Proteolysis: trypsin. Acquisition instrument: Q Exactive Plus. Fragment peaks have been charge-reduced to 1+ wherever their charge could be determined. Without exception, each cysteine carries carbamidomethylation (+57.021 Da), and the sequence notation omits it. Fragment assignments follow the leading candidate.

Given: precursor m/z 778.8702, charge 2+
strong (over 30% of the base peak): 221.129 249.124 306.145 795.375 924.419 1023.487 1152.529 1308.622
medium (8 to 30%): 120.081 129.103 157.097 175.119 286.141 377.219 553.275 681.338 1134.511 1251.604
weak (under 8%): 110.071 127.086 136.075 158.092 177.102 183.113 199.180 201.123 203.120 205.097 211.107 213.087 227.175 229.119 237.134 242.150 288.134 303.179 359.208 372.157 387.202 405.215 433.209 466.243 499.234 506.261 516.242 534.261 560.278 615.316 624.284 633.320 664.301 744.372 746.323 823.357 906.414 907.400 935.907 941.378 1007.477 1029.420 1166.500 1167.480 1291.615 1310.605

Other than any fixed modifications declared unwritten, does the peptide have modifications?
Modifications to report: none.

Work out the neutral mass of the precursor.
1555.726 Da, which is the difference m/z − 1.00728 multiplied by 2.

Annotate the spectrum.
y1 +R: 175.119
y2 +Q: 303.179
y3 +Y: 466.243
y4 +S: 553.275
y5 +Q: 681.338
y6 +N: 795.375
y7 +E: 924.419
y8 +V: 1023.487
y9 +E: 1152.529
y10 +V: 1251.604
y11 +G: 1308.622
b2 +TF: 249.124
b3 +G: 306.145
b4 +V: 405.215
b5 +E: 534.261
b6 +V: 633.320
y1-NH3: 158.092
y5-NH3: 664.301
y7-H2O: 906.414
y7-NH3: 907.400
y9-H2O: 1134.511
b3-H2O: 288.134
b4-H2O: 387.202
b5-H2O: 516.242
b6-H2O: 615.316
a2: 221.129
a4: 377.219
a5: 506.261
int. GV-CO: 129.103
int. GV: 157.097
int. FG-CO: 177.102
int. VE-CO: 201.123
int. FG: 205.097
int. VE-H2O: 211.107
int. VE: 229.119
int. GVE: 286.141
int. FGVE: 433.209
imm(F): 120.081
imm(Y): 136.075

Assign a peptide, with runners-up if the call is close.
1. TFGVEVENQSYQR: high

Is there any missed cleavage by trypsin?
Zero.

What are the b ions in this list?
b2, b3, b4, b5 and b6.

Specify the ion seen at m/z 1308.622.
Peak m/z 1308.622 -> y11: the last 11 residues (GVEVENQSYQR), charge 1+.